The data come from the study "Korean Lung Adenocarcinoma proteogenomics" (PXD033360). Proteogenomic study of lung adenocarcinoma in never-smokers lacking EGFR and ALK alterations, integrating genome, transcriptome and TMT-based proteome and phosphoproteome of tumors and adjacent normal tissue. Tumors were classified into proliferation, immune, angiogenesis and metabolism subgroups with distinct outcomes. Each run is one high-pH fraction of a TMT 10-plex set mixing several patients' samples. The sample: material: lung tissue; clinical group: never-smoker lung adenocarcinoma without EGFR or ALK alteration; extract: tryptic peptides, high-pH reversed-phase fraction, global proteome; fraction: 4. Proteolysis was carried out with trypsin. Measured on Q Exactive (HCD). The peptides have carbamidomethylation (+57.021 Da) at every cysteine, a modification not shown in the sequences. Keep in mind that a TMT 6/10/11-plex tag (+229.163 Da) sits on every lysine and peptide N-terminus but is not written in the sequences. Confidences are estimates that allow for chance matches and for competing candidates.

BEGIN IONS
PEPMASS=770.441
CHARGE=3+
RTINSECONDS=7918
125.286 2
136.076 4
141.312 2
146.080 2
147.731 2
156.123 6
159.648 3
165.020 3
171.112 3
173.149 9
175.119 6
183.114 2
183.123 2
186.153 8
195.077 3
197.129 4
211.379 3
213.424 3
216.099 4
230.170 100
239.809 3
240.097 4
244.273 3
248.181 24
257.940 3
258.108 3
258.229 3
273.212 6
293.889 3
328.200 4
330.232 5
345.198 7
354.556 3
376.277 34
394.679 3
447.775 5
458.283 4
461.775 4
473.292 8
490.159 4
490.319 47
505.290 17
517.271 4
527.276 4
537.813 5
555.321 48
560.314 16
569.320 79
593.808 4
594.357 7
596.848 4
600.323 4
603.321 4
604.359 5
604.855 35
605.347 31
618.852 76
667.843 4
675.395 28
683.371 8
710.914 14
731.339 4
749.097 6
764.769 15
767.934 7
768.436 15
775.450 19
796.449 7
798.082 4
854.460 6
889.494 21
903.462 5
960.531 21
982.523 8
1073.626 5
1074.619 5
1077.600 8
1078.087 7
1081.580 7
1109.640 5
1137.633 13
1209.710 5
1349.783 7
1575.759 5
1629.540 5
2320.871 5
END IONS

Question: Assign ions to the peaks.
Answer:
m/z 136.076: Imm-Y
m/z 171.112: int(GL)
m/z 216.099: int(SQ)
m/z 230.170: tag ion
m/z 345.198: b1
m/z 376.277: y1
m/z 461.775: b4^2
m/z 473.292: y2-NH3
m/z 490.319: y2
m/z 505.290: b5^2
m/z 560.314: b6-H2O^2
m/z 569.320: b6^2
m/z 605.347: y3
m/z 618.852: b7^2
m/z 675.395: b8^2
m/z 710.914: b9^2
m/z 764.769: precursor-NH3^3
m/z 767.934: b10^2
m/z 775.450: y5
m/z 796.449: b11^2
m/z 889.494: y6
m/z 960.531: y7
m/z 1073.626: y8
m/z 1109.640: a6
m/z 1137.633: b6
m/z 1349.783: b8

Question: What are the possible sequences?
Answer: DGKYSQVLANGLDNK
Reliability: 99%

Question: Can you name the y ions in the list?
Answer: y1, y2, y3, y5, y6, y7 and y8.

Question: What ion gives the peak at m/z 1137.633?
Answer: m/z 1137.633 is labelled b6, which refers to the first 6 residues (DGKYSQ), charge 1+.

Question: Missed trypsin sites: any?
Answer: After K3; 1 in total.